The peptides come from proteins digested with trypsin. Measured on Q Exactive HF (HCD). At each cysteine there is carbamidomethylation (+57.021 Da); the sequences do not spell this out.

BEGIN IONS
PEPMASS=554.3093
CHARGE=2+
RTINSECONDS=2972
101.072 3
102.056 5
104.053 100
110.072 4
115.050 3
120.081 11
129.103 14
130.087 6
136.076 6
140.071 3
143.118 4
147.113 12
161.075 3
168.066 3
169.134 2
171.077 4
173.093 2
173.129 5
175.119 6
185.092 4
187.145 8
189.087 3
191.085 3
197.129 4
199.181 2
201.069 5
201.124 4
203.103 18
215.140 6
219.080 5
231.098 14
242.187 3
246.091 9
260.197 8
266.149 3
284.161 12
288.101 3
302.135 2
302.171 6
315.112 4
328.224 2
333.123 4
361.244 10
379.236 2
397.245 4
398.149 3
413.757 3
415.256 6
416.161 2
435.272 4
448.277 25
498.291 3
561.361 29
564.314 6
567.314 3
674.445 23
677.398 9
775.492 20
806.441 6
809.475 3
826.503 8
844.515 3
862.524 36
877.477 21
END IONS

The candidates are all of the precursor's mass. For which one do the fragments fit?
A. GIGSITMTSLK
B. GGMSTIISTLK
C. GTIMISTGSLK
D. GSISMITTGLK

Best fit: B
Ion types: b and y; matched: 3 for A, 11 for B, 2 for C and 2 for D.

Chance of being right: 99%
Assigned peaks: 147.113 y1 +K | 260.197 y2 +L | 361.244 y3 +T | 448.277 y4 +S | 561.361 y5 +I | 674.445 y6 +I | 775.492 y7 +T | 862.524 y8 +S | 115.050 b2 +GG | 246.091 b3 +M | 333.123 b4 +S | 129.103 y1-H2O | 130.087 y1-NH3 | 242.187 y2-H2O | 844.515 y8-H2O | 315.112 b4-H2O | 416.161 b5-H2O | 171.077 int. ST-H2O | 173.129 int. IS-CO | 187.145 int. TI-CO | 189.087 int. ST | 191.085 int. MS-CO | 197.129 int. TI-H2O | 201.069 int. MS-H2O | 201.124 int. IS | 215.140 int. TI | 219.080 int. MS | 284.161 int. STI-H2O | 302.171 int. STI | 328.224 int. TII | 415.256 int. STII | 104.053 immonium M